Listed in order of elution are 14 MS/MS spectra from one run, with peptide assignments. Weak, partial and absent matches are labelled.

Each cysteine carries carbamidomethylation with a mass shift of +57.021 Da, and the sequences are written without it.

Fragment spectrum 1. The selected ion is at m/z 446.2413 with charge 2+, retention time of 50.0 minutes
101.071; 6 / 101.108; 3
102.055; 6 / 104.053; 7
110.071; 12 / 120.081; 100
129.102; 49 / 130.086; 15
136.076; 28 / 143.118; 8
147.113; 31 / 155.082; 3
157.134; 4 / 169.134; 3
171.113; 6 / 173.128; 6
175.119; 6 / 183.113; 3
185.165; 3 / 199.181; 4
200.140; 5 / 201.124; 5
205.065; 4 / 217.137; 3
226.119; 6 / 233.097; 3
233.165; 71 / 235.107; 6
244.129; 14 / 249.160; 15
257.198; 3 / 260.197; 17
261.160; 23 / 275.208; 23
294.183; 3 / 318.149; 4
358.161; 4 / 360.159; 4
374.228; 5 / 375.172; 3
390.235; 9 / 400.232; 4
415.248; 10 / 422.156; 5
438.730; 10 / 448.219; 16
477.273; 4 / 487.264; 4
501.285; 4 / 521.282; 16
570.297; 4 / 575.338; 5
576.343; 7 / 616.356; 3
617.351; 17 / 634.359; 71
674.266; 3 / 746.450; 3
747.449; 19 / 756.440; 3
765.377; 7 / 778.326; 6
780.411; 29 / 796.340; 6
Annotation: none
ID: unassigned

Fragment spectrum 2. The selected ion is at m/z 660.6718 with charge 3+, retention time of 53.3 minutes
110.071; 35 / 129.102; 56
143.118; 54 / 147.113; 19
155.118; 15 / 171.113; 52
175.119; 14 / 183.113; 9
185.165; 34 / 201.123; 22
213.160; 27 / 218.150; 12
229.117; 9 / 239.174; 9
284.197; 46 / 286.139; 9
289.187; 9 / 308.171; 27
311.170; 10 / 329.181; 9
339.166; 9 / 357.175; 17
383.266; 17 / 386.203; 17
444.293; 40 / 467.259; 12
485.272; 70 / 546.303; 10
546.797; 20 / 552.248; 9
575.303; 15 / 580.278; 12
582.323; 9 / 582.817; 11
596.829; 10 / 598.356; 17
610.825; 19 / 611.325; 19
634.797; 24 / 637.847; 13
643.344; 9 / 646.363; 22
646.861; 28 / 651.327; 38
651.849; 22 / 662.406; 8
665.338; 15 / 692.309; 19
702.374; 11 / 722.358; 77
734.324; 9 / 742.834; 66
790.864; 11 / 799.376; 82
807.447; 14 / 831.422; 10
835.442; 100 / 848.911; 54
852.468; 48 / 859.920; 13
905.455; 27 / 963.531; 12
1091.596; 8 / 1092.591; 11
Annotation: y1 +K (147.11); y2 +A (218.15); y3 +A (289.19); y8 (702.37); y9 +E (831.42); y13++ (634.80); y14++ +D (692.31); y15++ +T (742.83); y16++ +I (799.38); y17++ +V (848.91); y18++ +I (905.46); b2 +AV (171.11); b3 +I (284.20); b4 +V (383.27); b11++ (575.30); y1-H2O (129.10); y2-NH3 (201.12); y15-NH3++ (734.32); y16-NH3++ (790.86); a2 (143.12); GAVE internal (357.18); H immonium (110.07)
ID: AVIVITDGENHEGGAVEAAK
How sure: 0.99
Mass error: -1.2 ppm

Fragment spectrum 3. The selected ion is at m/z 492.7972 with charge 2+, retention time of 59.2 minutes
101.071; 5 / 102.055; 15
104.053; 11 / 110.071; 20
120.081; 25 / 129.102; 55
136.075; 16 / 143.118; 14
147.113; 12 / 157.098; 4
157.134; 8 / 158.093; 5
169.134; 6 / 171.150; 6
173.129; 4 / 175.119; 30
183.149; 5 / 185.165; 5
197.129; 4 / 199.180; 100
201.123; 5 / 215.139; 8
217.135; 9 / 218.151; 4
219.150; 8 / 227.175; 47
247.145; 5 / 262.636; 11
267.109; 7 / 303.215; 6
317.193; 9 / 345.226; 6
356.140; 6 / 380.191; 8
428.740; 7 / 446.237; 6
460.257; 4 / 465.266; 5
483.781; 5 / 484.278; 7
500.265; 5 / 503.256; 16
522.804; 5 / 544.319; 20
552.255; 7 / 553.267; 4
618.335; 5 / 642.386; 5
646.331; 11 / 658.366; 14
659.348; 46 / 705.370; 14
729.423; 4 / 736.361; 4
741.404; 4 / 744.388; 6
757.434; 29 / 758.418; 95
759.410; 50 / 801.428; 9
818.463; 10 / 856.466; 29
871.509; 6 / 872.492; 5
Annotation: y1 +K (147.11); y5 (544.32); y6 +D (659.35); y7 +V (758.42); y8 +L (871.51); b2 +IL (227.18); y1-H2O (129.10); a2 (199.18); precursor-NH3++ (484.28)
ID: ILVDRPSGK
How sure: 0.75
Could also be: something unlisted (0.25)
Probably mixed in: AM[Oxidation]HPVLEELKGQIGEAAR (4+, m/z 492.01): y1 (175.12); y3 (317.19); b3 (356.14); y4 (446.24); y5 (503.26)

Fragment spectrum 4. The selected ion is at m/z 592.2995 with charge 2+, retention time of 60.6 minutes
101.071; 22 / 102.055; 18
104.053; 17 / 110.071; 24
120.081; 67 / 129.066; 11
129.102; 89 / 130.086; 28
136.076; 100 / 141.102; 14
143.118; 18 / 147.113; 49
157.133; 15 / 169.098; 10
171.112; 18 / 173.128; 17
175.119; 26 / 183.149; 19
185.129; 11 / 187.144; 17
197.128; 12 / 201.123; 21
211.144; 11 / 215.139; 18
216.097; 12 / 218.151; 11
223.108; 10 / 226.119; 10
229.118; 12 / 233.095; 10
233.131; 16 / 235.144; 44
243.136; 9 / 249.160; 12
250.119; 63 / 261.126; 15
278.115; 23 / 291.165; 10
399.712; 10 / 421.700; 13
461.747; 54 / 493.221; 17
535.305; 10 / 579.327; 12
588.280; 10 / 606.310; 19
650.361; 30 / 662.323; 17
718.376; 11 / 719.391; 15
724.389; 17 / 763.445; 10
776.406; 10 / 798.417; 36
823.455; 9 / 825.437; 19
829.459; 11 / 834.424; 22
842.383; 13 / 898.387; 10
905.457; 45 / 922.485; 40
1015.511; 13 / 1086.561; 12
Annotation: none
ID: unknown

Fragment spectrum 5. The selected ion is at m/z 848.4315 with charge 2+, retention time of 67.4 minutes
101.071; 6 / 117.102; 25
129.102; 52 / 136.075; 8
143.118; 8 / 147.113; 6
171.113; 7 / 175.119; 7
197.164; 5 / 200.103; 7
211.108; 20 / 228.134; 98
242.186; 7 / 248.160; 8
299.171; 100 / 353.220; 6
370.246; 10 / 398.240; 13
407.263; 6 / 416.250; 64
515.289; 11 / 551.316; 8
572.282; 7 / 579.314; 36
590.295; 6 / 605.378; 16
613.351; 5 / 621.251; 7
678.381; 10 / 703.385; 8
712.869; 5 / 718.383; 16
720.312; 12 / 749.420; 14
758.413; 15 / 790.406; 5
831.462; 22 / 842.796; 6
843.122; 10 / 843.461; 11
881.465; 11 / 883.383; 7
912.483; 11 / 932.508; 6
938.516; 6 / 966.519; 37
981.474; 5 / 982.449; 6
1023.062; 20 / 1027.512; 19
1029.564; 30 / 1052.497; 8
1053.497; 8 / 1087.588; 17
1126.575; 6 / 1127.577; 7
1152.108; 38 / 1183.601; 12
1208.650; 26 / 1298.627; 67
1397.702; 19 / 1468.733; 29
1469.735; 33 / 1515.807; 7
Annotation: none
ID: not identified

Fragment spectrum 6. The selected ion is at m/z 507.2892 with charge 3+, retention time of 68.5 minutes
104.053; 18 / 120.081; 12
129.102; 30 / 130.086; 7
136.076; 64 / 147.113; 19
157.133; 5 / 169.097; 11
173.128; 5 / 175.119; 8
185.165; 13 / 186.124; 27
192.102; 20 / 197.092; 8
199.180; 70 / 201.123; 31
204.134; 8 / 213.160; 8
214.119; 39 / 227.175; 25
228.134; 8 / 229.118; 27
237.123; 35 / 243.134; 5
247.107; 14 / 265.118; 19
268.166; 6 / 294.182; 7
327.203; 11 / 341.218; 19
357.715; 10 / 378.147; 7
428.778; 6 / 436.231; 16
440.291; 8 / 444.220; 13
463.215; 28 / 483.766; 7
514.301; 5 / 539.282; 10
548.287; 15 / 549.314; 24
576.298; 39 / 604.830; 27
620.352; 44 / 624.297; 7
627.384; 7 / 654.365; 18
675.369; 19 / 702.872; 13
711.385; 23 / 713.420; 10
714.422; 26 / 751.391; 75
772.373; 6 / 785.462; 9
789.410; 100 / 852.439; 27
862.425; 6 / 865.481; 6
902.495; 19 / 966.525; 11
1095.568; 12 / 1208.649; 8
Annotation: none
ID: no confident match
Some peaks fit a peptide that may have been co-isolated: VNVLETLKEYNAK (3+, m/z 507.62): y1 (147.11); b2 (214.12); y5 (624.30); y7 (865.48); y8 (966.53); y9 (1095.57); y10 (1208.65)

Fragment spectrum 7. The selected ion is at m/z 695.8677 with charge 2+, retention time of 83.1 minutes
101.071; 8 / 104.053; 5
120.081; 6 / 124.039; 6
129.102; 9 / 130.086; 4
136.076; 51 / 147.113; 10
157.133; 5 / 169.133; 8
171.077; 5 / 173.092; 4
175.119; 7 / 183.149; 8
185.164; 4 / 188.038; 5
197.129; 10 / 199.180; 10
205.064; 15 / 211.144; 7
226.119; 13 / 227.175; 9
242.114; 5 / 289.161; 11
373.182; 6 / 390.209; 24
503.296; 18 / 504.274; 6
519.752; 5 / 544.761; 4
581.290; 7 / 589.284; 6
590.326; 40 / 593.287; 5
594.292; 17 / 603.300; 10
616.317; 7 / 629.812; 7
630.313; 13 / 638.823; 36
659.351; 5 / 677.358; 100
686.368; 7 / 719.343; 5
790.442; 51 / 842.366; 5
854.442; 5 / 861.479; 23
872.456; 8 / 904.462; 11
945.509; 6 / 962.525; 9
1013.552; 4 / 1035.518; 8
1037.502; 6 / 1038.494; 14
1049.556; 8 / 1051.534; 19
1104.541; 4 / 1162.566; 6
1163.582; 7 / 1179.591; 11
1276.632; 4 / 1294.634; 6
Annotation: none
ID: unidentified

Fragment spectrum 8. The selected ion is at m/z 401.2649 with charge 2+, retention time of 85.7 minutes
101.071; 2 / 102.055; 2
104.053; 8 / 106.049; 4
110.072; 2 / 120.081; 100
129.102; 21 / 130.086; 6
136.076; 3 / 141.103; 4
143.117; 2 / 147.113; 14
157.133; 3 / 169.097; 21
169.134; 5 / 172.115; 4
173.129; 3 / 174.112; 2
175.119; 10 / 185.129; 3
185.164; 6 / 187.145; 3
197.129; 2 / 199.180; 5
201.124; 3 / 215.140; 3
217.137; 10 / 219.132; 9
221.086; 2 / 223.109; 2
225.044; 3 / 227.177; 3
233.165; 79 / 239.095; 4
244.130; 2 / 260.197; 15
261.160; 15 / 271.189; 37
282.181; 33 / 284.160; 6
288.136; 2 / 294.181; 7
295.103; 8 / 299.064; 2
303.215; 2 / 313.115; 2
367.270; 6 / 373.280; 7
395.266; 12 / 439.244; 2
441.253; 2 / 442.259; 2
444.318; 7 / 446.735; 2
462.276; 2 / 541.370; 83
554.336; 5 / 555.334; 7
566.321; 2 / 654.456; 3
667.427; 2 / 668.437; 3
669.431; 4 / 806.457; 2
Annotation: y1 +K (147.11); y2 +L (260.20); y3 +I (373.28); y4 +A (444.32); y5 +P (541.37); y5++ (271.19); y6 +L (654.46); b2 +FL (261.16); y1-H2O (129.10); y1-NH3 (130.09); a2 (233.17); PA-CO internal (141.10); AI-CO internal (157.13); PA internal (169.10); AI internal (185.13); IL-CO internal (199.18); IL internal (227.18); LPA internal (282.18); LPAI internal (395.27); F immonium (120.08)
ID: FLPAILK
How sure: 0.95
Mass error: -1.0 ppm

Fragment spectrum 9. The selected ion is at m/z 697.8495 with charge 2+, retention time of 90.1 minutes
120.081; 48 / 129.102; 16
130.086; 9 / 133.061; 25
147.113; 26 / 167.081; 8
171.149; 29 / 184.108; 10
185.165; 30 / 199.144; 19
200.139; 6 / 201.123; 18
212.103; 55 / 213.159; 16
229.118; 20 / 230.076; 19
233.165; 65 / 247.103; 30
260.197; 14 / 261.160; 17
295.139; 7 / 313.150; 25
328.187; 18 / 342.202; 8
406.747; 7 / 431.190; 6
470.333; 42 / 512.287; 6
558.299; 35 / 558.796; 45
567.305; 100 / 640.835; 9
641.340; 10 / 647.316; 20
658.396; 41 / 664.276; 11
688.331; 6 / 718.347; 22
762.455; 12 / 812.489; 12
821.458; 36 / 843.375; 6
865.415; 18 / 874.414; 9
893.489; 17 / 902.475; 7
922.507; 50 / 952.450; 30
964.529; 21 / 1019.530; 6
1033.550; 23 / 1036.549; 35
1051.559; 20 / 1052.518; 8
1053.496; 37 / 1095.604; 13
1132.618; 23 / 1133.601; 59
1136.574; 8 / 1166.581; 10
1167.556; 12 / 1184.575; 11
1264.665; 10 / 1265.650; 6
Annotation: y1 +K (147.11); y9 (1053.50); y10 +I (1166.58); b2 +DI (229.12); b3 +I (342.20); y1-H2O (129.10); y1-NH3 (130.09); a2 (201.12); F immonium (120.08)
ID: DIIPAYAENFNK
How sure: 0.60
Could also be: something unlisted (0.40)
Probably mixed in: LFPNTYGMPLIK (2+, m/z 697.38): y2 (260.20); b2 (261.16); y4 (470.33); y6 (658.40); y7 (821.46); y8 (922.51); y9 (1036.55); y10 (1133.60)

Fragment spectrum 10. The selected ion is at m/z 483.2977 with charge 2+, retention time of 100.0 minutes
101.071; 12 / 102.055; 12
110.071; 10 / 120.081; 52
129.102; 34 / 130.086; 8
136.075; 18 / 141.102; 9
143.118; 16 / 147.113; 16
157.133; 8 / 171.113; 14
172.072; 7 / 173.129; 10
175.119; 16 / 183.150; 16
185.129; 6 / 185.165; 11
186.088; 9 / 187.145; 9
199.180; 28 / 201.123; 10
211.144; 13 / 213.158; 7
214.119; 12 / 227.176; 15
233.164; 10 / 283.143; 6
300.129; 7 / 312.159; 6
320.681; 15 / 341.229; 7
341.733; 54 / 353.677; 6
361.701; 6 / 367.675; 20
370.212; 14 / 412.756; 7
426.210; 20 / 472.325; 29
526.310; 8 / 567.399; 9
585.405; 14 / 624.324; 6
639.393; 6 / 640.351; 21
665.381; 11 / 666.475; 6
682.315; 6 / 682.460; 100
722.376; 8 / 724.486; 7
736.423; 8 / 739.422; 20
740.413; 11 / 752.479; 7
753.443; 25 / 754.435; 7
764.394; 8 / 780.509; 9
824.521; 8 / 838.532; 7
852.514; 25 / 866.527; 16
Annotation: y1 +K (147.11); y4 +HKN (526.31); y5 +I (639.39); y6 +I (752.48); y7 +N (866.53); b2 +VN (214.12); y1-H2O (129.10); y1-NH3 (130.09); H immonium (110.07)
ID: VNIIHKNK
How sure: 0.90
Mass error: -1.0 ppm

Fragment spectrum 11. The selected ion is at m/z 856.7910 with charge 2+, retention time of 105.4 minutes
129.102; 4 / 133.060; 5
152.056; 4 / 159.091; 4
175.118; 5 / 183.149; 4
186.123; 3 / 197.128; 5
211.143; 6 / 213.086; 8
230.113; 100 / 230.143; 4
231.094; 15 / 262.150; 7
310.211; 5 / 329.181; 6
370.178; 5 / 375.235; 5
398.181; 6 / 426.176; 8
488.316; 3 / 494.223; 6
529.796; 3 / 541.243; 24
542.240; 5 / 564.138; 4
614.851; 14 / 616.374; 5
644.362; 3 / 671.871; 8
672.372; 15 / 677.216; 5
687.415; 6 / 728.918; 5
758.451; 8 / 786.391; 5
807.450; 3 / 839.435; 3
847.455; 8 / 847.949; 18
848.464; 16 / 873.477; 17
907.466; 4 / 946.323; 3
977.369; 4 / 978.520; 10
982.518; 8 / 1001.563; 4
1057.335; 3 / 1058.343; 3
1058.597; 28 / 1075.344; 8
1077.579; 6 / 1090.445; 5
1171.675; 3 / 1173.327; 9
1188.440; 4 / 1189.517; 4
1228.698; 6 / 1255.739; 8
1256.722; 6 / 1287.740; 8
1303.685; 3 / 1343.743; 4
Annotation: none
ID: unknown

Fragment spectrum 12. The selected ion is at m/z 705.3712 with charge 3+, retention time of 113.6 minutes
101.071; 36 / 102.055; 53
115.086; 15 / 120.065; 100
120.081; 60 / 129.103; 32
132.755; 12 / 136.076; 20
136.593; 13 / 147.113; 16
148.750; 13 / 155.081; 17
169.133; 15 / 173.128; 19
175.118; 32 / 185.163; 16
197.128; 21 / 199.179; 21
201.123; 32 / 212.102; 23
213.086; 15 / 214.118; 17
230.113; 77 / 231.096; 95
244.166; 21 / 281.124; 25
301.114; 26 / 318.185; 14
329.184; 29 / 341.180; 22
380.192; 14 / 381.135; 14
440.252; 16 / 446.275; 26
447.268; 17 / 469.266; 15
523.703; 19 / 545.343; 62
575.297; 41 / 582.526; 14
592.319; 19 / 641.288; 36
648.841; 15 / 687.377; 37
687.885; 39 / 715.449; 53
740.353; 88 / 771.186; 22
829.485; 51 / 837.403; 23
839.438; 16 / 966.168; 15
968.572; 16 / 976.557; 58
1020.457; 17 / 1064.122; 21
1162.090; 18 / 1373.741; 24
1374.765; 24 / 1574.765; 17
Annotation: none
ID: no reliable match

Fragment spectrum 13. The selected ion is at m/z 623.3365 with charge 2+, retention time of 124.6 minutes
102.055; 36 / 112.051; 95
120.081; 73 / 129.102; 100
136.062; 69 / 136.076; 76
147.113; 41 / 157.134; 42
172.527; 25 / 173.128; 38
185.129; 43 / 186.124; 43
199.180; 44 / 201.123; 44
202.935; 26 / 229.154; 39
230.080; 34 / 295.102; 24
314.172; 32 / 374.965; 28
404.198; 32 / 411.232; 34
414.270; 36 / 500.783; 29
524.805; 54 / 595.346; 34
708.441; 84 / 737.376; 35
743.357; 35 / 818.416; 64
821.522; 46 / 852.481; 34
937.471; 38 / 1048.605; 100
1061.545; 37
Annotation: none
ID: no peptide assigned

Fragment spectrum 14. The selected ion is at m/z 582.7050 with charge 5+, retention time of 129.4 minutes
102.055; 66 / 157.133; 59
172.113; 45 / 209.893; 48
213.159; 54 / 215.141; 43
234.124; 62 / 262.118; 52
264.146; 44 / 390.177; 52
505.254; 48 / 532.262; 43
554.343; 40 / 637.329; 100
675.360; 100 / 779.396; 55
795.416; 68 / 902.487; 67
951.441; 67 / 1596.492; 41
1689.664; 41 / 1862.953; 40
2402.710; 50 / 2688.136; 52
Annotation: none
ID: no confident match

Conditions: Digestion was done with trypsin. Instrument = Orbitrap Exploris 480; fragmentation = HCD.